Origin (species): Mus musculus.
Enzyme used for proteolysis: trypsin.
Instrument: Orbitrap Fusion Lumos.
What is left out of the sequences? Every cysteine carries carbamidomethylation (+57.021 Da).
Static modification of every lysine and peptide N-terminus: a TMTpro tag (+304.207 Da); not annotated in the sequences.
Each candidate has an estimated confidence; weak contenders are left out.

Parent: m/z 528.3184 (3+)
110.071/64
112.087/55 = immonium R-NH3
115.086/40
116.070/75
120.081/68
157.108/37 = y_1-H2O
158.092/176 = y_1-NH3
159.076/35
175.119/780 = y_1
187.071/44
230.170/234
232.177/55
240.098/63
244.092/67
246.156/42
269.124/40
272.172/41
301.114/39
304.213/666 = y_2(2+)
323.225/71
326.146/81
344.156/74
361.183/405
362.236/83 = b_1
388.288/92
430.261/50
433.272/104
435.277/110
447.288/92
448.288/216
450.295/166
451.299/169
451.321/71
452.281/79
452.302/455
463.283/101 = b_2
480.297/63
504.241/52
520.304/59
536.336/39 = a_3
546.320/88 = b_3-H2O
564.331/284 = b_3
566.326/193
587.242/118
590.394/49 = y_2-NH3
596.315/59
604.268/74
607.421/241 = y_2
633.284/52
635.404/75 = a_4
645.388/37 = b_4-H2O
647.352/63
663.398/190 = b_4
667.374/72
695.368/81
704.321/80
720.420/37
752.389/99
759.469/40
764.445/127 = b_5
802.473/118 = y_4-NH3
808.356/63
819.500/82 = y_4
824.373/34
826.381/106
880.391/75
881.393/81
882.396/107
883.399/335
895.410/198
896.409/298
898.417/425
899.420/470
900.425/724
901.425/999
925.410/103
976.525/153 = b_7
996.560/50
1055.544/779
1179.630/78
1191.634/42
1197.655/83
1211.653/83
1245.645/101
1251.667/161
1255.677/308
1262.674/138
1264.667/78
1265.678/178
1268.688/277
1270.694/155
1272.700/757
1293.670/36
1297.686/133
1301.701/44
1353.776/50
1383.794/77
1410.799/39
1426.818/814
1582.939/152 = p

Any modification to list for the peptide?
None.

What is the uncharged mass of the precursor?
It is 1581.933 Da, since (m/z − 1.00728) × 3 gives that value.

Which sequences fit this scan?
GTTVTPDKR, 0.99

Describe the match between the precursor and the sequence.
Taking 528.3185 as the calculated m/z, the error equals -0.1 ppm.